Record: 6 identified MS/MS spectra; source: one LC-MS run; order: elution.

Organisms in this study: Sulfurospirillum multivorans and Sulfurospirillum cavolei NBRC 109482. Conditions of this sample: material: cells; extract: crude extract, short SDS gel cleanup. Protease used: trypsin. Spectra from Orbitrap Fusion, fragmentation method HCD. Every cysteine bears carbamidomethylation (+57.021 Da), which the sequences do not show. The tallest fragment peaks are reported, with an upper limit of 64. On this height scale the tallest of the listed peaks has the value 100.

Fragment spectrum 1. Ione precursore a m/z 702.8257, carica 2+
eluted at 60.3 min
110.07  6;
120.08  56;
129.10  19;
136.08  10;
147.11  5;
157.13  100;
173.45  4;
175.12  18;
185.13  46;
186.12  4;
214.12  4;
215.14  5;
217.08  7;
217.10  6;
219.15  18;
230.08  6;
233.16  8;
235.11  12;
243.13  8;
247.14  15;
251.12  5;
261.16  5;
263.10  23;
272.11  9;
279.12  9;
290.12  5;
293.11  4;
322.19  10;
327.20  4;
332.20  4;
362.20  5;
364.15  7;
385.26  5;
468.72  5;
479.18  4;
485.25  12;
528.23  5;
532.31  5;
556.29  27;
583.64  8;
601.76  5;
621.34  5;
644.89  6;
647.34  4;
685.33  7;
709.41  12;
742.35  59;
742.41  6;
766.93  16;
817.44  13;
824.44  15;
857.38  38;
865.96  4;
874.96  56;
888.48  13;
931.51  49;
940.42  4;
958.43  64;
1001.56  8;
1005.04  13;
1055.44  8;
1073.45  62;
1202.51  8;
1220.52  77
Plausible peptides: {"AIFDTDGEAYFR": "99%"}
Elemental formula: C64H89N15O21 | Theoretical neutral mass: 1403.6357 Da | Cleavages seen: 10 of 11 | Precursor neutral mass: 1403.637 Da | Order not shown by the fragments: A1-I2
Fragment matches:
110.07  6 "?";
120.08  56 "imm F";
129.10  19 "?";
136.08  10 "imm Y";
147.11  5 "?";
157.13  100 "a2";
173.45  4 "?";
175.12  18 "y1";
185.13  46 "b2";
186.12  4 "?";
214.12  4 "?";
215.14  5 "?";
217.08  7 "internal DT";
217.10  6 "?";
219.15  18 "?";
230.08  6 "?";
233.16  8 "internal IF-CO";
235.11  12 "internal AY";
243.13  8 "?";
247.14  15 "?";
251.12  5 "?";
261.16  5 "internal IF";
263.10  23 "internal FD";
272.11  9 "?";
279.12  9 "?";
290.12  5 "?";
293.11  4 "?";
322.19  10 "y2";
327.20  4 "?";
332.20  4 "b3";
362.20  5 "?";
364.15  7 "internal FDT";
385.26  5 "?";
468.72  5 "?";
479.18  4 "internal FDTD";
485.25  12 "y3";
528.23  5 "y9-H2O 2+";
532.31  5 "?";
556.29  27 "y4";
583.64  8 "?";
601.76  5 "y10-H2O 2+";
621.34  5 "?";
644.89  6 "?";
647.34  4 "?";
685.33  7 "y5";
709.41  12 "?";
742.35  59 "y6";
742.41  6 "?";
766.93  16 "?";
817.44  13 "?";
824.44  15 "?";
857.38  38 "y7";
865.96  4 "?";
874.96  56 "?";
888.48  13 "?";
931.51  49 "?";
940.42  4 "y8-H2O";
958.43  64 "y8";
1001.56  8 "?";
1005.04  13 "?";
1055.44  8 "y9-H2O";
1073.45  62 "y9";
1202.51  8 "y10-H2O";
1220.52  77 "y10"

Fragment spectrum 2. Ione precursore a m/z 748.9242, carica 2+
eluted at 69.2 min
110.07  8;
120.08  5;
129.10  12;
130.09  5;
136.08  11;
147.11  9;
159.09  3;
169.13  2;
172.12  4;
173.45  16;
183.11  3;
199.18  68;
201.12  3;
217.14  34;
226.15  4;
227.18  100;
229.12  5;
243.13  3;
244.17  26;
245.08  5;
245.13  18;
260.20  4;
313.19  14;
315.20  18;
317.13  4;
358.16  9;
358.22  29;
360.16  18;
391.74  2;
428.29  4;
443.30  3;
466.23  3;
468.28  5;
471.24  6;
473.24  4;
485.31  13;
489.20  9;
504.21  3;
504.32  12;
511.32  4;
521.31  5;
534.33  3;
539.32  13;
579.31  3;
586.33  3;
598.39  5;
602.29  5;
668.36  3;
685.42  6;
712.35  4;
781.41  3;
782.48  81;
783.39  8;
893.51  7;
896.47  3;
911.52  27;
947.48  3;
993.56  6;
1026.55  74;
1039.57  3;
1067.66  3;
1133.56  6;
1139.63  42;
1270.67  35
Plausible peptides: {"LLMLDEPSLGLAPK": "99%"}
Elemental formula: C68H117N15O20S | Theoretical neutral mass: 1495.8320 Da | Cleavages seen: 12 of 13 | Precursor neutral mass: 1495.834 Da | Order not shown by the fragments: none
Fragment matches:
110.07  8 "?";
120.08  5 "?";
129.10  12 "y1-H2O";
130.09  5 "y1-NH3";
136.08  11 "?";
147.11  9 "y1";
159.09  3 "?";
169.13  2 "?";
172.12  4 "?";
173.45  16 "?";
183.11  3 "internal SL-H2O";
199.18  68 "a2";
201.12  3 "internal SL";
217.14  34 "internal LM-CO";
226.15  4 "y2-H2O";
227.18  100 "b2";
229.12  5 "internal LD";
243.13  3 "?";
244.17  26 "y2";
245.08  5 "internal DE";
245.13  18 "internal LM";
260.20  4 "?";
313.19  14 "?";
315.20  18 "y3";
317.13  4 "?";
358.16  9 "internal LDE";
358.22  29 "b3";
360.16  18 "internal MLD";
391.74  2 "y8 2+";
428.29  4 "y4";
443.30  3 "?";
466.23  3 "?";
468.28  5 "y5-NH3";
471.24  6 "?";
473.24  4 "internal LMLD";
485.31  13 "y5";
489.20  9 "internal MLDE";
504.21  3 "?";
504.32  12 "?";
511.32  4 "?";
521.31  5 "?";
534.33  3 "?";
539.32  13 "internal PSLGLA";
579.31  3 "?";
586.33  3 "b5";
598.39  5 "y6";
602.29  5 "?";
668.36  3 "?";
685.42  6 "y7";
712.35  4 "?";
781.41  3 "?";
782.48  81 "y8";
783.39  8 "?";
893.51  7 "y9-H2O";
896.47  3 "?";
911.52  27 "y9";
947.48  3 "?";
993.56  6 "?";
1026.55  74 "y10";
1039.57  3 "?";
1067.66  3 "?";
1133.56  6 "?";
1139.63  42 "y11";
1270.67  35 "y12"
Likely co-fragmented peptide: AMNIHLTLVPFIK, charge 2, m/z 748.94; its peaks: 260.20 = y2, 317.13 = b3, 504.32 = y4, 781.41 = b7, 993.56 = b9, 1067.66 = y9

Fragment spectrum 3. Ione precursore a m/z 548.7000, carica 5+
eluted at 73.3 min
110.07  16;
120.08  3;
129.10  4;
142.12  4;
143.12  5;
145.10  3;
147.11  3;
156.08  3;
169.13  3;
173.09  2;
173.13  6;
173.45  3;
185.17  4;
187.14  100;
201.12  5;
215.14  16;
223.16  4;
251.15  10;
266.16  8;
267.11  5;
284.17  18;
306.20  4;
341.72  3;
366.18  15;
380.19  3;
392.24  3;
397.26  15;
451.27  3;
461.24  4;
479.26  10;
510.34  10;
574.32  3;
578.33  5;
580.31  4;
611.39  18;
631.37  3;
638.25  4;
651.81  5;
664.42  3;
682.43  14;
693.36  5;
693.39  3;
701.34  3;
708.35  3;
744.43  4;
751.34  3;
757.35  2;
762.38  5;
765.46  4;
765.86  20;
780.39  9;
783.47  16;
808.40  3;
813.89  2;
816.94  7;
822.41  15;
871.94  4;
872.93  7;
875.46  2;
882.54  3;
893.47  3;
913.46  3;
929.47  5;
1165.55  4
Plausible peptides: {"TIVEHIVDSLNEQHEIVTATILHK": "99%"}
Elemental formula: C121H199N33O39 | Theoretical neutral mass: 2738.4603 Da | Cleavages seen: 15 of 23 | Precursor neutral mass: 2738.464 Da | Order not shown by the fragments: T1-I2, V3-H5, V7-L10, N11-Q13
Fragment matches:
110.07  16 "imm H";
120.08  3 "?";
129.10  4 "y1-H2O";
142.12  4 "?";
143.12  5 "?";
145.10  3 "internal TA-CO";
147.11  3 "y1";
156.08  3 "?";
169.13  3 "?";
173.09  2 "internal TA";
173.13  6 "internal SL-CO";
173.45  3 "?";
185.17  4 "?";
187.14  100 "a2";
201.12  5 "internal SL";
215.14  16 "b2";
223.16  4 "internal HI-CO";
251.15  10 "internal HI";
266.16  8 "y2-H2O";
267.11  5 "internal EH";
284.17  18 "y2";
306.20  4 "y5 2+";
341.72  3 "y6 2+";
366.18  15 "internal VEH";
380.19  3 "internal EHI";
392.24  3 "y7 2+";
397.26  15 "y3";
451.27  3 "?";
461.24  4 "?";
479.26  10 "internal IVEH";
510.34  10 "y4";
574.32  3 "?";
578.33  5 "?";
580.31  4 "b5";
611.39  18 "y5";
631.37  3 "y11 2+";
638.25  4 "?";
651.81  5 "?";
664.42  3 "y6-H2O";
682.43  14 "y6";
693.36  5 "?";
693.39  3 "b6";
701.34  3 "?";
708.35  3 "?";
744.43  4 "?";
751.34  3 "?";
757.35  2 "?";
762.38  5 "?";
765.46  4 "y7-H2O";
765.86  20 "?";
780.39  9 "?";
783.47  16 "y7";
808.40  3 "b14 2+";
813.89  2 "?";
816.94  7 "y14 2+";
822.41  15 "?";
871.94  4 "?";
872.93  7 "b15 2+";
875.46  2 "?";
882.54  3 "y8";
893.47  3 "?";
913.46  3 "?";
929.47  5 "b16 2+";
1165.55  4 "?"

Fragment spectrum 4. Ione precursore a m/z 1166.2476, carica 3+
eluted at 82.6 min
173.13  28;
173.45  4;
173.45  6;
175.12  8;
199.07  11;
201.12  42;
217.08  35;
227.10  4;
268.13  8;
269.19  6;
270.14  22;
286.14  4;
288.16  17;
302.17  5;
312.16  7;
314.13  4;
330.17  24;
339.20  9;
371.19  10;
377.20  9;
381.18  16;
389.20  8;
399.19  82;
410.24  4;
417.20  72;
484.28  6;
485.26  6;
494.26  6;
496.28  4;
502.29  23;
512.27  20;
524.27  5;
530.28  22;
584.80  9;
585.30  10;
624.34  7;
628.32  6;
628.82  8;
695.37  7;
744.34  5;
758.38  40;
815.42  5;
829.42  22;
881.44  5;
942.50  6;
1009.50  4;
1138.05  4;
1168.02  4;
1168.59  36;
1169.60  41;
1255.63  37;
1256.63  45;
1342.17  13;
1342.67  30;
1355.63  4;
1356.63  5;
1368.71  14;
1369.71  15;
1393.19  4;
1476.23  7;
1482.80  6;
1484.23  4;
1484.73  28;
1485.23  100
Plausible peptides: {"SLSEIPSTPLQAGEGASMQMLISPEIAPHFAMR": "90%"}
Elemental formula: C152H246N40O48S3 | Theoretical neutral mass: 3495.7200 Da | Cleavages seen: 14 of 32 | Precursor neutral mass: 3495.721 Da | Order not shown by the fragments: S1-L2, P6-T8, P9-L21, P24-E25, P28-H29, A31-M32
Fragment matches:
173.13  28 "a2";
173.45  4 "?";
173.45  6 "?";
175.12  8 "y1";
199.07  11 "internal SE-H2O";
201.12  42 "b2";
217.08  35 "internal SE";
227.10  4 "internal PE";
268.13  8 "internal PST-H2O";
269.19  6 "?";
270.14  22 "b3-H2O";
286.14  4 "internal PST";
288.16  17 "b3";
302.17  5 "?";
312.16  7 "internal LSE-H2O";
314.13  4 "internal SPE";
330.17  24 "internal LSE";
339.20  9 "internal PLQ";
371.19  10 "?";
377.20  9 "y3";
381.18  16 "?";
389.20  8 "a4";
399.19  82 "b4-H2O";
410.24  4 "internal PLQA";
417.20  72 "b4";
484.28  6 "?";
485.26  6 "?";
494.26  6 "?";
496.28  4 "internal PSTPL";
502.29  23 "a5";
512.27  20 "b5-H2O";
524.27  5 "y4";
530.28  22 "b5";
584.80  9 "y10 2+";
585.30  10 "y10 2+ 13C";
624.34  7 "internal PSTPLQ";
628.32  6 "y11 2+";
628.82  8 "y11 2+ 13C";
695.37  7 "?";
744.34  5 "?";
758.38  40 "y6";
815.42  5 "b8";
829.42  22 "y7";
881.44  5 "?";
942.50  6 "y8";
1009.50  4 "?";
1138.05  4 "?";
1168.02  4 "?";
1168.59  36 "y10";
1169.60  41 "y10 13C";
1255.63  37 "y11";
1256.63  45 "y11 13C";
1342.17  13 "?";
1342.67  30 "?";
1355.63  4 "?";
1356.63  5 "?";
1368.71  14 "y12";
1369.71  15 "y12 13C";
1393.19  4 "?";
1476.23  7 "?";
1482.80  6 "?";
1484.23  4 "y28 2+";
1484.73  28 "?";
1485.23  100 "?"

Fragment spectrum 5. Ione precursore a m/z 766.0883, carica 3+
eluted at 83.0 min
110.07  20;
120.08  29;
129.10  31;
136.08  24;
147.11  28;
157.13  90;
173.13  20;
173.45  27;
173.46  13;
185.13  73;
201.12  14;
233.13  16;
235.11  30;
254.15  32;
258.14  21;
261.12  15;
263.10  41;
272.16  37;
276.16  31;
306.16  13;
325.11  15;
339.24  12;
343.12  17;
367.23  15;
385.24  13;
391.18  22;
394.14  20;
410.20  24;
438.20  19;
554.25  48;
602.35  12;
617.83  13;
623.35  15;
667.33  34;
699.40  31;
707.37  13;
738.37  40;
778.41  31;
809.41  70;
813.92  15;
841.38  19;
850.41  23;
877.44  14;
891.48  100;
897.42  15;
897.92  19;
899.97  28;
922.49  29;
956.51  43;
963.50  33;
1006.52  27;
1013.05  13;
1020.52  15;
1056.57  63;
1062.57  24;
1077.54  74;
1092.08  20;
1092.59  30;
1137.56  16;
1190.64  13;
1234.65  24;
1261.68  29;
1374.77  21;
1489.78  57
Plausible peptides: {"LASLLATHPEVELLAAIYDEK": "99%"}
Elemental formula: C105H170N24O33 | Theoretical neutral mass: 2295.2362 Da | Cleavages seen: 16 of 20 | Precursor neutral mass: 2295.243 Da | Order not shown by the fragments: A6-T7, P9-E12
Fragment matches:
110.07  20 "imm H";
120.08  29 "?";
129.10  31 "y1-H2O";
136.08  24 "imm Y";
147.11  28 "y1";
157.13  90 "a2";
173.13  20 "internal SL-CO";
173.45  27 "?";
173.46  13 "?";
185.13  73 "b2";
201.12  14 "internal SL";
233.13  16 "?";
235.11  30 "?";
254.15  32 "b3-H2O";
258.14  21 "y2-H2O";
261.12  15 "?";
263.10  41 "?";
272.16  37 "b3";
276.16  31 "y2";
306.16  13 "?";
325.11  15 "?";
339.24  12 "?";
343.12  17 "?";
367.23  15 "b4-H2O";
385.24  13 "b4";
391.18  22 "y3";
394.14  20 "?";
410.20  24 "?";
438.20  19 "?";
554.25  48 "y4";
602.35  12 "?";
617.83  13 "?";
623.35  15 "?";
667.33  34 "y5";
699.40  31 "?";
707.37  13 "?";
738.37  40 "y6";
778.41  31 "?";
809.41  70 "y7";
813.92  15 "y14 2+";
841.38  19 "?";
850.41  23 "?";
877.44  14 "?";
891.48  100 "?";
897.42  15 "?";
897.92  19 "?";
899.97  28 "y16 2+";
922.49  29 "y8";
956.51  43 "y17 2+";
963.50  33 "?";
1006.52  27 "?";
1013.05  13 "y18 2+";
1020.52  15 "?";
1056.57  63 "y19 2+";
1062.57  24 "?";
1077.54  74 "?";
1092.08  20 "y20 2+";
1092.59  30 "y20 2+ 13C";
1137.56  16 "?";
1190.64  13 "?";
1234.65  24 "?";
1261.68  29 "b12";
1374.77  21 "b13";
1489.78  57 "y13"
Likely co-fragmented peptide: DFMMDIAFDNIAK, charge 2, m/z 765.85; its peaks: 263.10 = b2, 394.14 = b3, 707.37 = y6, 778.41 = y7, 1006.52 = y9, 1137.56 = y10

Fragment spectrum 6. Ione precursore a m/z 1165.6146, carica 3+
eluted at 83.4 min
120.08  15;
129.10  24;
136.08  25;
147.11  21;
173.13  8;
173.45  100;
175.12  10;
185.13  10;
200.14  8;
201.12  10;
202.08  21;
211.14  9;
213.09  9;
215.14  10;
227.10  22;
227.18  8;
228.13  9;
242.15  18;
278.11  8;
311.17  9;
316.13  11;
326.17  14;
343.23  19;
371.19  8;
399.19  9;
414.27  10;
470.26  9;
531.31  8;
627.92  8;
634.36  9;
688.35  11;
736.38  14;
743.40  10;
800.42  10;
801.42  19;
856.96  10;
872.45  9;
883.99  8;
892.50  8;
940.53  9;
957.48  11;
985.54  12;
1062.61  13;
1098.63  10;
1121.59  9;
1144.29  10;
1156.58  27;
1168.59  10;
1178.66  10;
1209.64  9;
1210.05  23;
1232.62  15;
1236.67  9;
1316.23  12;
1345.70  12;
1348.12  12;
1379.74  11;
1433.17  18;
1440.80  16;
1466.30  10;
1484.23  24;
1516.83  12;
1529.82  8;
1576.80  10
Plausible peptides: {"SNNFTSNVYIRPLIYLGYGIM[+15.9949]GLNHVQAPVK": "90%"}
Elemental formula: C160H248N42O44S | Theoretical neutral mass: 3493.8180 Da | Cleavages seen: 14 of 30 | Precursor neutral mass: 3493.822 Da | Order not shown by the fragments: S1-N2, S6-V8, Y9-Y15, G17-Y18, G19-I20, G22-L23, N24-Q27, P29-V30
Fragment matches:
120.08  15 "imm F";
129.10  24 "y1-H2O";
136.08  25 "imm Y";
147.11  21 "y1";
173.13  8 "?";
173.45  100 "?";
175.12  10 "?";
185.13  10 "?";
200.14  8 "?";
201.12  10 "?";
202.08  21 "b2";
211.14  9 "?";
213.09  9 "?";
215.14  10 "?";
227.10  22 "?";
227.18  8 "?";
228.13  9 "?";
242.15  18 "?";
278.11  8 "internal GYG";
311.17  9 "?";
316.13  11 "b3";
326.17  14 "?";
343.23  19 "y3";
371.19  8 "?";
399.19  9 "?";
414.27  10 "y4";
470.26  9 "?";
531.31  8 "?";
627.92  8 "?";
634.36  9 "?";
688.35  11 "?";
736.38  14 "?";
743.40  10 "?";
800.42  10 "y15 2+";
801.42  19 "b14-H2O 2+";
856.96  10 "y16 2+";
872.45  9 "?";
883.99  8 "?";
892.50  8 "y8";
940.53  9 "?";
957.48  11 "?";
985.54  12 "?";
1062.61  13 "y10";
1098.63  10 "?";
1121.59  9 "?";
1144.29  10 "parent-CH4SO 3+";
1156.58  27 "?";
1168.59  10 "?";
1178.66  10 "?";
1209.64  9 "y11";
1210.05  23 "?";
1232.62  15 "?";
1236.67  9 "?";
1316.23  12 "y23 2+";
1345.70  12 "?";
1348.12  12 "?";
1379.74  11 "y13";
1433.17  18 "?";
1440.80  16 "?";
1466.30  10 "y26 2+";
1484.23  24 "?";
1516.83  12 "y27 2+";
1529.82  8 "?";
1576.80  10 "b28 2+"